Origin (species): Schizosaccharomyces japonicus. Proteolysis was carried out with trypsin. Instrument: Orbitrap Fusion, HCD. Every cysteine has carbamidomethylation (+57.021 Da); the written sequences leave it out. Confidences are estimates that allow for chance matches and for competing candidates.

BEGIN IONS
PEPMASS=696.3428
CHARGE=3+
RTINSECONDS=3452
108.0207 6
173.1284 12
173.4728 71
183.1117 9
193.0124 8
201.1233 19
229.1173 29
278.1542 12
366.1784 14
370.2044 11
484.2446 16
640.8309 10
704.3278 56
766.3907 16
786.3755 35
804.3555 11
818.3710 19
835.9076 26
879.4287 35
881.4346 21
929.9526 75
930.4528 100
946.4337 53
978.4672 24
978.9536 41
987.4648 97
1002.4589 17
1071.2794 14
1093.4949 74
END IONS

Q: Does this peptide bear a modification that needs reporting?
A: Negative.

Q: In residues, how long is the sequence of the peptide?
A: It contains 19 residues.

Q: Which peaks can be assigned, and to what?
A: y2 +MK 278.1542 | y6 704.3278 | y7 +N 818.3710 | y9 +GA 946.4337 | y10 +F 1093.4949 | y14++ 786.3755 | y15++ +V 835.9076 | y16++ +S 879.4287 | y17++ +T 929.9526 | y18++ +D 987.4648 | b2 +ID 229.1173 | b8 881.4346 | y18-H2O++ 978.4672 | y18-NH3++ 978.9536 | a2 201.1233 | int. LDH 366.1784 | y17++ iso1 930.4528

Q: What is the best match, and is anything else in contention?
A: IDTSVLDHIFGANPAEEMK
Posterior probability: 99%

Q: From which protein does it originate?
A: Hsp70-like protein (fes1, B6JY95), residues 35 to 53.

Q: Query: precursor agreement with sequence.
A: That is an error of +1.2 ppm, since the calculated m/z is 696.3420.